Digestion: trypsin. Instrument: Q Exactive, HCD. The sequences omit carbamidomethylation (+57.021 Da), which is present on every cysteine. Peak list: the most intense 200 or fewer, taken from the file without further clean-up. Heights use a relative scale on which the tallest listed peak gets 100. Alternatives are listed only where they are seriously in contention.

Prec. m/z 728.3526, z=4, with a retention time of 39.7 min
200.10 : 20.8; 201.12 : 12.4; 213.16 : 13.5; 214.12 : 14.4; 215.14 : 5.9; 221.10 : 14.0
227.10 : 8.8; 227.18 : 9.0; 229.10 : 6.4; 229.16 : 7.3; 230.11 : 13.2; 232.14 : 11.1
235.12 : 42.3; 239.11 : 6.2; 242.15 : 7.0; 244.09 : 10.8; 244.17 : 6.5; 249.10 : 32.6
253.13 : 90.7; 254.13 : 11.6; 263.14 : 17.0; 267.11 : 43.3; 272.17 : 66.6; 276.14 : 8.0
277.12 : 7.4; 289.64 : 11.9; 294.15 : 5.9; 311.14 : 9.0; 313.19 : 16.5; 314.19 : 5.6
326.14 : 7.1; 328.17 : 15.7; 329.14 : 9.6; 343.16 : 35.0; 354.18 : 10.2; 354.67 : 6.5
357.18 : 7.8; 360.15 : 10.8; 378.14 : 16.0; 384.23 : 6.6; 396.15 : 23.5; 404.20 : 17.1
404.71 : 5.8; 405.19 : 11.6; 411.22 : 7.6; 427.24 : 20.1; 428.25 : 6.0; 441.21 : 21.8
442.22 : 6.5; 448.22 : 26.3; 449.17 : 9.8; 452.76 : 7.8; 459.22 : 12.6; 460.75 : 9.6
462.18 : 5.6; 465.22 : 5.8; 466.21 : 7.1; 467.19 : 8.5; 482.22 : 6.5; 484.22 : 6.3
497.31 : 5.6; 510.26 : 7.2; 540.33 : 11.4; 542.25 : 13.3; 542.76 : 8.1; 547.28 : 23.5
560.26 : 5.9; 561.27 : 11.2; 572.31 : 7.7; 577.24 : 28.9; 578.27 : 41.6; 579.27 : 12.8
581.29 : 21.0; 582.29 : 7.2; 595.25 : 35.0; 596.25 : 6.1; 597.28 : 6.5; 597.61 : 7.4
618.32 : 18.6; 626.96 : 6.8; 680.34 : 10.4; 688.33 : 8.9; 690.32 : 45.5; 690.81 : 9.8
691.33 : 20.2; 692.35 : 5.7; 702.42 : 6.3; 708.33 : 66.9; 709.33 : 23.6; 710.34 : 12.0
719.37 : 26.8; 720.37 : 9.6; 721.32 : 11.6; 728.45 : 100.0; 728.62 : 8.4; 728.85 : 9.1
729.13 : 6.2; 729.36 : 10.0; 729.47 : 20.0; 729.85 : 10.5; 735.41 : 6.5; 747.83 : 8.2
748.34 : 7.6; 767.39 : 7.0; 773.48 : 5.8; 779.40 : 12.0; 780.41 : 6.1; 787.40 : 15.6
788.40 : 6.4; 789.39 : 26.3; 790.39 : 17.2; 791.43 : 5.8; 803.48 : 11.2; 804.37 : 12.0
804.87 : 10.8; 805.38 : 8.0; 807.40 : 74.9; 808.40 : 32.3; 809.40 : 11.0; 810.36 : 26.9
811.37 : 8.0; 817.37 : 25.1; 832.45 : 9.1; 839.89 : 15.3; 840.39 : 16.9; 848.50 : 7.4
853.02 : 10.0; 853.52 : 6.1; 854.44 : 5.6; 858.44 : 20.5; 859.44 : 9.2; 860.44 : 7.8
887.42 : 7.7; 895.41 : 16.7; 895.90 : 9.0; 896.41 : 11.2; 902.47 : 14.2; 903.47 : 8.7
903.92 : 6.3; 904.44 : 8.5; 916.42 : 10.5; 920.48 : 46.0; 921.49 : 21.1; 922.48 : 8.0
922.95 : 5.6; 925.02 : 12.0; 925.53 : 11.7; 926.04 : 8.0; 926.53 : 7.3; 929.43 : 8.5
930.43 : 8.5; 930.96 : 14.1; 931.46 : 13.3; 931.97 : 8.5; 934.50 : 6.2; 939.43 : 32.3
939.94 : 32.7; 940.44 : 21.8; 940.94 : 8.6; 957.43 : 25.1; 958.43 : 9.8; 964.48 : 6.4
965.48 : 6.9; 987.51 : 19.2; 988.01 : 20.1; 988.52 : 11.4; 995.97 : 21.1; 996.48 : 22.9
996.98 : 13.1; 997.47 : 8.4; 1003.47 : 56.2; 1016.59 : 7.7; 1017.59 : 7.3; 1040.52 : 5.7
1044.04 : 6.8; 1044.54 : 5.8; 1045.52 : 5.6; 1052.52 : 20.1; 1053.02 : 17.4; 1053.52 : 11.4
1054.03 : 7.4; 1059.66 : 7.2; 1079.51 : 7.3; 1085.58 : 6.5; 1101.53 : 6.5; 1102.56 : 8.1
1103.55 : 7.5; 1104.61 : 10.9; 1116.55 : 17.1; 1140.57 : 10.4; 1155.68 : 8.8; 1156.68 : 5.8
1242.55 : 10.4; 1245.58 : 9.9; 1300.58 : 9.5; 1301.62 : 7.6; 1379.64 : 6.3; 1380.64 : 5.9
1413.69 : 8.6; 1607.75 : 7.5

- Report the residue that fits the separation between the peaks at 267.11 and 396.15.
  The separation is 129.04, consistent with glutamate (E) at residue mass 129.04.

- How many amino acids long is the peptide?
  The peptide is 25 residues long.

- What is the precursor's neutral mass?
  In daltons, 2909.381, from (m/z − 1.00728) × 4.

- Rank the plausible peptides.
  EHEAQLVILAQALDHYDCLIHSTPH
Probability: 90%
Close rivals: nothing close

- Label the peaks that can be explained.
  y2: 253.13
y3: 354.18
y4: 441.21
y4++: 221.10
y5: 578.27
y5++: 289.64
y9: 1079.51
y10: 1242.55
y11++: 690.32
y12++: 747.83
y13++: 804.37
y14++: 839.89
y14+++: 560.26
y15++: 903.92
y16++: 939.43
y17++: 995.97
y18++: 1052.52
b2: 267.11
b3: 396.15
b4: 467.19
b5: 595.25
b6: 708.33
b6++: 354.67
b7: 807.40
b7++: 404.20
b8: 920.48
b8++: 460.75
b10: 1104.61
y2-H2O: 235.12
y15-NH3++: 895.41
y16-H2O++: 930.43
b2-H2O: 249.10
b3-H2O: 378.14
b5-H2O: 577.24
b7-H2O: 789.39
b8-H2O: 902.47
b17-NH3++: 965.48
b19-H2O++: 1101.53
a2: 239.11
a7: 779.40
int. AQ: 200.10
int. LV: 213.16
int. IL: 227.18
int. QL: 242.15
int. EAQ-H2O: 311.14
int. AQL: 313.19
int. EAQ: 329.14
int. LAQA: 384.23
y2 iso1: 254.13
int. AQL iso1: 314.19
b7++ iso1: 404.71
y5 iso1: 579.27
b5 iso1: 596.25
y11++ iso1: 690.81
b6 iso1: 709.33
y12++ iso1: 748.34
a7 iso1: 780.41
b7-H2O iso1: 790.39
b7 iso1: 808.40
b7 iso2: 809.40
y14++ iso1: 840.39
y15-NH3++ iso1: 895.90
y15-NH3++ iso2: 896.41
b8-H2O iso1: 903.47
b8 iso1: 921.49
y16++ iso1: 939.94
y16++ iso2: 940.44
y16++ iso3: 940.94
y17++ iso1: 996.48
y17++ iso2: 996.98
y18++ iso1: 1053.02
y18++ iso2: 1053.52

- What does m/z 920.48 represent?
  It is b8 at m/z 920.48: the first 8 residues (EHEAQLVI), charge 1+.

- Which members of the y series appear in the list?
  y2, y3, y4, y5, y9, y10, y11, y12, y13, y14, y15, y16, y17 and y18.

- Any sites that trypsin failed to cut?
  No.